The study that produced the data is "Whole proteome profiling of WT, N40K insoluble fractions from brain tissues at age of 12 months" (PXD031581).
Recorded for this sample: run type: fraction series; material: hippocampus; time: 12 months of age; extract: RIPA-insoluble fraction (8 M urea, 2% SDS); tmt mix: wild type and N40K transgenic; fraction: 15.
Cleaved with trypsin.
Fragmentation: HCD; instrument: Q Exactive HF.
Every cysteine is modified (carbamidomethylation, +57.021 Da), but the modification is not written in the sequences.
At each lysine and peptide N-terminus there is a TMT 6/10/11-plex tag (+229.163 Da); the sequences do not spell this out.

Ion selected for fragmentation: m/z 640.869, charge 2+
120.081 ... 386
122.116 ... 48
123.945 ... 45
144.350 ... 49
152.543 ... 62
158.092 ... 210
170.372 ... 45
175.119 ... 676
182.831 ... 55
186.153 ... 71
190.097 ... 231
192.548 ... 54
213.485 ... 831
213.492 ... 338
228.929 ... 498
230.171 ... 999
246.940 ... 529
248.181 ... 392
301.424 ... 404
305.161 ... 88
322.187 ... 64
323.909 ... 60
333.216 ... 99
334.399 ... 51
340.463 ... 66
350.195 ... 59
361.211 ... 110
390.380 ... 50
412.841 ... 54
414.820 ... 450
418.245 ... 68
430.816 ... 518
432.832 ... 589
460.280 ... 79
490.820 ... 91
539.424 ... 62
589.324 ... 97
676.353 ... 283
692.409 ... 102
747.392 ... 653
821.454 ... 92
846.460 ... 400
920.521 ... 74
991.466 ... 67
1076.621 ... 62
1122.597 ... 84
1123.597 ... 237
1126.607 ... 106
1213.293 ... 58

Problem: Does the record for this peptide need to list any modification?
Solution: Negative.

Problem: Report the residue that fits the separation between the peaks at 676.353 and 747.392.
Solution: Between the peaks lies a gap of 71.039, matching alanine (A), for which the residue mass is 71.037.

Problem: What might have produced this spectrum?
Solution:
- MVESAVIFR | 99%

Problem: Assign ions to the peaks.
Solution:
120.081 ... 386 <immonium F>
122.116 ... 48 <?>
123.945 ... 45 <?>
144.350 ... 49 <?>
152.543 ... 62 <?>
158.092 ... 210 <y1-NH3+>
170.372 ... 45 <?>
175.119 ... 676 <y1+>
182.831 ... 55 <?>
186.153 ... 71 <?>
190.097 ... 231 <?>
192.548 ... 54 <?>
213.485 ... 831 <?>
213.492 ... 338 <?>
228.929 ... 498 <?>
230.171 ... 999 <whole tag>
246.940 ... 529 <?>
248.181 ... 392 <?>
301.424 ... 404 <?>
305.161 ... 88 <y2-NH3+>
322.187 ... 64 <y2+>
323.909 ... 60 <?>
333.216 ... 99 <a1+>
334.399 ... 51 <?>
340.463 ... 66 <?>
350.195 ... 59 <?>
361.211 ... 110 <b1+>
390.380 ... 50 <?>
412.841 ... 54 <?>
414.820 ... 450 <?>
418.245 ... 68 <y3-NH3+>
430.816 ... 518 <?>
432.832 ... 589 <?>
460.280 ... 79 <b2+>
490.820 ... 91 <?>
539.424 ... 62 <?>
589.324 ... 97 <b3+>
676.353 ... 283 <b4+>
692.409 ... 102 <y6+>
747.392 ... 653 <b5+>
821.454 ... 92 <y7+>
846.460 ... 400 <b6+>
920.521 ... 74 <y8+>
991.466 ... 67 <?>
1076.621 ... 62 <?>
1122.597 ... 84 <?>
1123.597 ... 237 <?>
1126.607 ... 106 <?>
1213.293 ... 58 <?>

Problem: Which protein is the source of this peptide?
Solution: Regulator of nonsense transcripts 2 (Upf2, A2AT37), residues 881 to 889.

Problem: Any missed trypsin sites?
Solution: No, none.

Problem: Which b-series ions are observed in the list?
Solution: b1, b2, b3, b4, b5 and b6.